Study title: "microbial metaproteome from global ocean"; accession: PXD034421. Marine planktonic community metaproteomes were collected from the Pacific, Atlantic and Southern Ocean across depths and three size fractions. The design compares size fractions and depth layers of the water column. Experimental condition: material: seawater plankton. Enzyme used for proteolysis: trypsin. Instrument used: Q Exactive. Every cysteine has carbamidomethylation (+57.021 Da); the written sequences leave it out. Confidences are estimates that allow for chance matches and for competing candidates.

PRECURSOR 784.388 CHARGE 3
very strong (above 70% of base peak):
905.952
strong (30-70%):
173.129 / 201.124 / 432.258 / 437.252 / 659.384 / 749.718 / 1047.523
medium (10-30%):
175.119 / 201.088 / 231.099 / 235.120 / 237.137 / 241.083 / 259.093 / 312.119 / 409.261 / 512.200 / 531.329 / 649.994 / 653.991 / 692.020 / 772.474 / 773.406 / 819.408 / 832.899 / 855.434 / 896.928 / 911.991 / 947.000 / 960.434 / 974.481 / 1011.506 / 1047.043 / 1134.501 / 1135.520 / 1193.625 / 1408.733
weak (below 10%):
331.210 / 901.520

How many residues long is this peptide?
20 amino acid residues.

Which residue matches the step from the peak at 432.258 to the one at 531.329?
Gap 99.071: valine (V), residue mass 99.068.

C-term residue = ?
R (arginine).

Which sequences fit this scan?
1. EEAEALYHSKYEELQVTVGR, probability 99%

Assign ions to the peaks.
ion	m/z
y1	175.119
y3	331.210
y4	432.258
y5	531.329
y6	659.384
y7	772.474
y8	901.520
y10	1193.625
y12	1408.733
y13(2+)	773.406
y16(2+)	947.000
y17(2+)	1011.506
y18(2+)	1047.043
b2	259.093
b2-18	241.083
b3-18	312.119
b5-18	512.200
a2	231.099